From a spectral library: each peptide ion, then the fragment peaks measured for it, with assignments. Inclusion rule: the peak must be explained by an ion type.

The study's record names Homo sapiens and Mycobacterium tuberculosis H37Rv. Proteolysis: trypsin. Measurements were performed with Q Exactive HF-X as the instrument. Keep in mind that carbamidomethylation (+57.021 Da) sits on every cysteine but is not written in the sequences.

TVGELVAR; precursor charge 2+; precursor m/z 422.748
102.055	36	immonium E
143.118	28	int(VA-CO)
158.092	11	y1-NH3
171.113	18	int(VA)
173.128	75	a2
175.119	63	y1
187.071	20	int(GE)
201.123	13	b2
229.129	15	y2-NH3
246.156	62	y2
313.684	15	y6-H2O 2+
345.224	100	y3
458.308	52	y4
626.362	11	y6-H2O
627.343	18	y6-NH3
644.372	59	y6
Match probability: 99%